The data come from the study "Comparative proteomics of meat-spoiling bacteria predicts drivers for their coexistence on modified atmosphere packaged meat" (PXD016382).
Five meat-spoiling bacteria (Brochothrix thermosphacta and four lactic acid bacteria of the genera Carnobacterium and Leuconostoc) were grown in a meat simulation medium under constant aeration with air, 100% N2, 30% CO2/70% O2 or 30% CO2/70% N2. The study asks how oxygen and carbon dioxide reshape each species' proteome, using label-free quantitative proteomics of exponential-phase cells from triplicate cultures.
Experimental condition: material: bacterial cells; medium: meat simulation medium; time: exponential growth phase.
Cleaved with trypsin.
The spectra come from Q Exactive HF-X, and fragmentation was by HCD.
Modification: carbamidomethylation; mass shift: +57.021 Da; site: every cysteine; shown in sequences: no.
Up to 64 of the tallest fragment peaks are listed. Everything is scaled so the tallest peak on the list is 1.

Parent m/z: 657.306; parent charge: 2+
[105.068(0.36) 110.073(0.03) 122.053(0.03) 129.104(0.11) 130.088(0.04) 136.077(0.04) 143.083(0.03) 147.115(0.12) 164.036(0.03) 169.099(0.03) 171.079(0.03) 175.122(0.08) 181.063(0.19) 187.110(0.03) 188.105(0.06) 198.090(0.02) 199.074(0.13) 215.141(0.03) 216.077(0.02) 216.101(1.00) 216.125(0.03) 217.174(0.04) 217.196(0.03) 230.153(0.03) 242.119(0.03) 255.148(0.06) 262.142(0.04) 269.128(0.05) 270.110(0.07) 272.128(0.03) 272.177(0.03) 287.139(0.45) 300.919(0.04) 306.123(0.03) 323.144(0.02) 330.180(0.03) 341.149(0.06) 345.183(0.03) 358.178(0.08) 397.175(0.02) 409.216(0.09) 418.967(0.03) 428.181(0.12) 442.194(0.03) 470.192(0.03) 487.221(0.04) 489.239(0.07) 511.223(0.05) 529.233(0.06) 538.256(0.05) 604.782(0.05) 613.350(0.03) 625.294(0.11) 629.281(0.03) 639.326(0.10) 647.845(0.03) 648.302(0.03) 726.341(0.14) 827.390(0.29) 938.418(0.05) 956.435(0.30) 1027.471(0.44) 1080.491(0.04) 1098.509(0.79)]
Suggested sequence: SQAAETTSEFDK
Reliability: 99%
Modifications: none
Molecular formula: C54H84N14O24
Calculated monoisotopic mass: 1312.5783 Da
Protein: Chaperonin GroEL (groL, A0A5F0MH59)
Residues: 349-360
Organism: Carnobacterium divergens
Stretches of unproven order: S1-Q2
What each peak is: y1 +K at 147.12, y2 +D at 262.14, y3 +F at 409.22, y4 +E at 538.26, y5 +S at 625.29, y6 +T at 726.34, y7 +T at 827.39, y8 +E at 956.44, y9 +A at 1027.47, y10 +A at 1098.51, b2 +SQ at 216.10, b3 +A at 287.14, b4 +A at 358.18, b5 +E at 487.22, y1-18 at 129.10, y1-17 at 130.09, y8-18 at 938.42, y10-18 at 1080.49, y11-18^2 at 604.78, b2-18 at 198.09, b2-17 at 199.07, b3-18 at 269.13, b3-17 at 270.11, b4-17 at 341.15, b5-17 at 470.19, a2 at 188.11, a4 at 330.18, p-18^2 at 648.30, internal AA at 143.08, internal AAE at 272.13